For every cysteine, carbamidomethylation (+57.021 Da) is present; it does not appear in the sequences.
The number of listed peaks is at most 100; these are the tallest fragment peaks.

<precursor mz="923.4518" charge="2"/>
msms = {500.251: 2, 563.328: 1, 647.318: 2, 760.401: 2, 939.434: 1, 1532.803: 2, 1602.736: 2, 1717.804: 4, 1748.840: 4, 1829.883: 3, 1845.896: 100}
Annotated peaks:
  563.328 y4
  939.434 y7 +CSE
  1748.840 y14
  500.251 b5
  647.318 b6 +F
  760.401 b7 +L
  1602.736 b13
  1845.896 prec
Proposed sequence: PPSAFFLFCSEYRPK
Confidence: 0.90
Modified residues: only the fixed ones
Elemental formula: C88H124N20O22S
Share of listed intensity explained: 92%
Bond coverage: 7 of 14
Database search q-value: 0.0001
Protein: High mobility group protein B1 (Hmgb1, P63158)
Organism: Mus musculus
Precursor neutral mass: 1844.889 Da

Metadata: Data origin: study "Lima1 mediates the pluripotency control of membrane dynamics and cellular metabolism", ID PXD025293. Species sampled: Mus musculus. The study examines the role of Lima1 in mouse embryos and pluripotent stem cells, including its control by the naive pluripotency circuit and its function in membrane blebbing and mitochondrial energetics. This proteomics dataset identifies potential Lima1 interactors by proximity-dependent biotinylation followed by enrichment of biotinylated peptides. Digestion protease: trypsin. What were the spectra measured on? timsTOF Pro. Note that fragments of known charge are reported as if singly charged.